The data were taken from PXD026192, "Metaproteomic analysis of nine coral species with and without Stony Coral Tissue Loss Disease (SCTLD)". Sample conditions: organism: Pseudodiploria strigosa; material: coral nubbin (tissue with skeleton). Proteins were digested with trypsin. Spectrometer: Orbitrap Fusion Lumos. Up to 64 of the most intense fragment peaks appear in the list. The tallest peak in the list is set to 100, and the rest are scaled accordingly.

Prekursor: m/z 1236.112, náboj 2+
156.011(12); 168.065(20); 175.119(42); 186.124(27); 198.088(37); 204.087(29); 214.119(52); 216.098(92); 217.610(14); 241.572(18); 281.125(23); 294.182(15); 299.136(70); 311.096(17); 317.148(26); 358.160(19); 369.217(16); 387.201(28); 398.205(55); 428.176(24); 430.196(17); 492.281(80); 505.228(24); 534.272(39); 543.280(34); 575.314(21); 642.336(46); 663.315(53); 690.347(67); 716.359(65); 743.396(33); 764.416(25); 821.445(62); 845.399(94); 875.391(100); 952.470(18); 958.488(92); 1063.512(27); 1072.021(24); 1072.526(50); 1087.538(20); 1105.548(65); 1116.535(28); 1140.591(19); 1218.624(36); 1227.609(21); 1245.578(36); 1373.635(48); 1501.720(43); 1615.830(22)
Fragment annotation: 875.391 y7; 216.098 b2; 299.136 internal-PSN; 663.315 y5; 1072.526 y18 2+ iso1; 1373.635 y11; 1501.720 y12; 175.119 y1; 534.272 y4; 198.088 b2-H2O; 1245.578 y10; 1116.535 y9; 387.201 y3; 1063.512 y18-NH3 2+; 428.176 internal-PSNE; 1072.021 y18 2+; 281.125 internal-PSN-H2O; 952.470 b9-H2O
Peptide matches:
1) NTLPSNETLKQELQPDEFPDR, probability 99%
Mods: none
Molecular formula: C106H167N29O39
Monoisotopic mass: 2470.1976 Da
Intensity explained: 40%
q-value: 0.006